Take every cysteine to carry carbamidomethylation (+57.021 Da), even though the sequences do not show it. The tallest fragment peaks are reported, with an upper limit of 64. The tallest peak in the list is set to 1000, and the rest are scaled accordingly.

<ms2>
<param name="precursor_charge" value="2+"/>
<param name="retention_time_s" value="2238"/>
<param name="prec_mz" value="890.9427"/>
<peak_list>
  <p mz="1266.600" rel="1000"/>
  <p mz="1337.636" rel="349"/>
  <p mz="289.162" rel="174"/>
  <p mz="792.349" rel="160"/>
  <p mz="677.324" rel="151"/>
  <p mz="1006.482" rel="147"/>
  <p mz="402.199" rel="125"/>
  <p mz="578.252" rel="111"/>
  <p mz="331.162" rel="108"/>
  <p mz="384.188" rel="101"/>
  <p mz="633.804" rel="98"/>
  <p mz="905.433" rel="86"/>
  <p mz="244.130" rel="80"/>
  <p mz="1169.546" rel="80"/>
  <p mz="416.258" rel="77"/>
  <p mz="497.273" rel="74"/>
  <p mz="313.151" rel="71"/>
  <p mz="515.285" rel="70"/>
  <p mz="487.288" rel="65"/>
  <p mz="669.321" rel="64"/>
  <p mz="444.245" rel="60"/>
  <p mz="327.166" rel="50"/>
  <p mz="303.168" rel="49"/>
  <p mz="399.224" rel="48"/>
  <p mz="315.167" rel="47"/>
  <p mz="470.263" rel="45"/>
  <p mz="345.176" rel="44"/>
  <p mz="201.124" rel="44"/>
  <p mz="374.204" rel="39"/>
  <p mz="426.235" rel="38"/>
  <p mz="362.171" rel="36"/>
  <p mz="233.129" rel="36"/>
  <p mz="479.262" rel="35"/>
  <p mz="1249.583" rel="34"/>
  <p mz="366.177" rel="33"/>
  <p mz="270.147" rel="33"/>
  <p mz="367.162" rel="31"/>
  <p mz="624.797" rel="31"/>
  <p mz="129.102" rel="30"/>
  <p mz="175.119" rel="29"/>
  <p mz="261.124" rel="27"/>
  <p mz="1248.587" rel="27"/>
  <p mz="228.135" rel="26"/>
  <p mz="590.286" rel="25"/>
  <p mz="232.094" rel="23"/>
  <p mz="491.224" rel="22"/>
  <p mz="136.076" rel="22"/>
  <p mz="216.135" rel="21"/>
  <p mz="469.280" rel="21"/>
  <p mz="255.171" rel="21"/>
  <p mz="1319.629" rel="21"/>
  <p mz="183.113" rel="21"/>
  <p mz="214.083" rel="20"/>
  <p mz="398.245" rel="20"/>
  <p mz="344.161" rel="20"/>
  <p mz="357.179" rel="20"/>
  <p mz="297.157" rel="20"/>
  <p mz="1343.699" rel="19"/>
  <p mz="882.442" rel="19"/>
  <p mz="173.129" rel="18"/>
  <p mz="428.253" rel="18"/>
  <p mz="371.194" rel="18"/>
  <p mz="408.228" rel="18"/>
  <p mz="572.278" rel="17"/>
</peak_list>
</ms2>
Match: no reliable match
Precursor neutral mass: 1779.871 Da

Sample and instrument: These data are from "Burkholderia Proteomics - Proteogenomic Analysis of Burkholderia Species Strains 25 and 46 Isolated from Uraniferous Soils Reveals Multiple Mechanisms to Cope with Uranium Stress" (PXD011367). Biological source: Burkholderia sp. H5.7(2011). Sample details: strain: SRS-46; genome: SAMN08567954; material: cells; treatment: untreated (no uranium); dose: 0 µM uranium; time: 1 day; medium: 4 M medium with 0.04% yeast extract. The digestion used trypsin. The instrument used was Q Exactive.